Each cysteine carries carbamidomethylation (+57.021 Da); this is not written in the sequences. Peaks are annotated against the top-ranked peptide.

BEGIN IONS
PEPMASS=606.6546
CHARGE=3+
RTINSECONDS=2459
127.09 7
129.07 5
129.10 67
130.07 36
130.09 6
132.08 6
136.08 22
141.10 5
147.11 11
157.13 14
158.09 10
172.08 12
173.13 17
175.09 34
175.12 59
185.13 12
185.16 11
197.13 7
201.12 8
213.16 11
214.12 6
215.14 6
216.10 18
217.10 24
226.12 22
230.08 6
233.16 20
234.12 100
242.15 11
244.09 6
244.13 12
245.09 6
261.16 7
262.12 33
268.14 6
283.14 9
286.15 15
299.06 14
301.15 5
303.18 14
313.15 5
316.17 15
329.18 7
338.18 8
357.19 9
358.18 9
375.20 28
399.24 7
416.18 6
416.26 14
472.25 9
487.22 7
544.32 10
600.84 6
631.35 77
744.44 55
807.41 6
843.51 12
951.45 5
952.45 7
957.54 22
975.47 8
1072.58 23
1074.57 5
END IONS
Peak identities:
175.12 → y1
303.18 → y2
416.26 → y3
544.32 → y4
631.35 → y5
744.44 → y6
843.51 → y7
957.54 → y8
1072.58 → y9
600.84 → y10²⁺
262.12 → b2
375.20 → b3
158.09 → y1-NH3
286.15 → y2-NH3
399.24 → y3-NH3
245.09 → b2-NH3
357.19 → b3-H2O
358.18 → b3-NH3
234.12 → a2
129.07 → int(AG)
157.13 → int(LA-CO)
173.13 → int(IS-CO)
185.13 → int(LA)
185.16 → int(VI-CO)
201.12 → int(IS)
213.16 → int(VI)
214.12 → int(NV)
216.10 → int(SQ)
230.08 → int(DN)
233.16 → int(FL-CO)
242.15 → int(QI)
244.09 → int(AGD)
244.13 → int(DK)
261.16 → int(FL)
301.15 → int(GDK)
329.18 → int(ISQ)
416.18 → int(GDKD)
Interpretation: NFLAGDKDNVISQIQR
Estimated confidence: 0.99
Mods: none
Molecular formula: C78H128N24O26
Precursor mass error: -0.7 ppm
Intensity explained: 65%
Backbone bonds with an ion: 12 of 15
Observed mass: 1816.942 Da
Order not shown by the fragments: N1-F2, A4-D6

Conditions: Cleaved with trypsin. Precursor fragmentation: HCD.